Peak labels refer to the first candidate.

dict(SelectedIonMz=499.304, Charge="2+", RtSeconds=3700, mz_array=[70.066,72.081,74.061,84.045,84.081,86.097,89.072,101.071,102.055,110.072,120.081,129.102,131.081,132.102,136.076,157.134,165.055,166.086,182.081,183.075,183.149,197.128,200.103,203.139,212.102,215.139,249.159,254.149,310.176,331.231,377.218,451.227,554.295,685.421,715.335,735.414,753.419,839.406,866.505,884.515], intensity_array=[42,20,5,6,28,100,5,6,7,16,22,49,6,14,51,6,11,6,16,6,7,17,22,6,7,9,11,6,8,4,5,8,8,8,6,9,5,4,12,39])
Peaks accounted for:
70.066	immonium P
74.061	immonium T
84.045	immonium Q-NH3
84.081	immonium K-NH3
86.097	immonium L/I
101.071	immonium Q
132.102	y1
183.149	a2
203.139	y2
331.231	y3
554.295	b5
866.505	b8
884.515	y8
What it could be: {"IPNTQIKAL": "98%"}
Chemical formula: C45H80N12O13
Monoisotopic mass: 996.5968 Da
Matched intensity: 44%
Cleavages seen: 5 of 8
Precursor neutral mass: 996.593 Da
Residues the ladder does not order: P2-Q5

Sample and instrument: The sample was prepared from Homo sapiens. No protease was added before measurement. Note that the instrument was orbitrap.